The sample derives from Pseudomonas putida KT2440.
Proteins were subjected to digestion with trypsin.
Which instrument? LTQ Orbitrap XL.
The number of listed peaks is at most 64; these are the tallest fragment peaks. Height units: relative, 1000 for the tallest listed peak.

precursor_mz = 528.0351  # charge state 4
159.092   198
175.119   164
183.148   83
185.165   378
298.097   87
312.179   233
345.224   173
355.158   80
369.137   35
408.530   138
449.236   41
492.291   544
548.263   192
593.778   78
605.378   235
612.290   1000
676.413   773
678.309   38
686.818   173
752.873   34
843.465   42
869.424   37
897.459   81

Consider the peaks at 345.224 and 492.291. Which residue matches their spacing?
Peak-to-peak difference 147.067; matches phenylalanine (F), residue mass 147.068.

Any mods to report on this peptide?
Modified: yes (carbamidomethylation on C1).

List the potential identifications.
C[Carbamidomethyl]HAIIHHPEQPIALFVAR
Match confidence: very high
Runners-up: nothing close

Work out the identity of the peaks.
175.119: y1, 298.097: b2, 345.224: y3, 369.137: b3, 408.530: b10 3+, 492.291: y4, 548.263: b9 2+, 605.378: y5, 612.290: b10 2+, 676.413: y6, 752.873: b13 2+, 869.424: b7